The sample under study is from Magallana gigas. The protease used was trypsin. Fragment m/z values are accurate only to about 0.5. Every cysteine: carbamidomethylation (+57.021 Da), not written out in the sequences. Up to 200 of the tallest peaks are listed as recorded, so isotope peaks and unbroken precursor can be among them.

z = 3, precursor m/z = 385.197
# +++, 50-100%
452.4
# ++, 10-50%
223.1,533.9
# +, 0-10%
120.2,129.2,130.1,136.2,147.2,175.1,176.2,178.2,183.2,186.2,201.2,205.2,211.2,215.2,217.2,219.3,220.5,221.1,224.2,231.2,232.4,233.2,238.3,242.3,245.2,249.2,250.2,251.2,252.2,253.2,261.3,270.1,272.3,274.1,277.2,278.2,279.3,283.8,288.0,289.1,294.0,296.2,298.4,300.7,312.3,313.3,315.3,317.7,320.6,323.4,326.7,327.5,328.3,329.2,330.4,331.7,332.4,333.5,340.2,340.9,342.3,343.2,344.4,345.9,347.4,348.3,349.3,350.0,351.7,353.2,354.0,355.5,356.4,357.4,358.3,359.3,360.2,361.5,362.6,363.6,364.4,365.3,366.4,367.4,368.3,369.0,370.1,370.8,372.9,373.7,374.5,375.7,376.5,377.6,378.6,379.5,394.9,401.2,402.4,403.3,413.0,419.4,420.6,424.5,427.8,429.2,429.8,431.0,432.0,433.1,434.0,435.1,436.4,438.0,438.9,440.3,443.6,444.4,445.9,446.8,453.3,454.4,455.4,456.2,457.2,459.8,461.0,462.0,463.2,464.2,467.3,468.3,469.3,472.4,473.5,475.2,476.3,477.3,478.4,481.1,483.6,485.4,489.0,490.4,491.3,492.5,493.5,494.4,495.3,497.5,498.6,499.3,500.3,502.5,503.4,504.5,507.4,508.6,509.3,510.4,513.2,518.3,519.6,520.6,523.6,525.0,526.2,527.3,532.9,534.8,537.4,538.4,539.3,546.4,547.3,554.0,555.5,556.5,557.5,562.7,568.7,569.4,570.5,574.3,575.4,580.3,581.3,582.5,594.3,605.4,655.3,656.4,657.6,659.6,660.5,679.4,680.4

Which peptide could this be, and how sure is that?
SYDELAKAEK (99%)

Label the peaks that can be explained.
223.1: a2+
251.2: b2+
394.9: y7++
452.4: y8++
475.2: y4+
533.9: y9++

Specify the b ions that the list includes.
b2.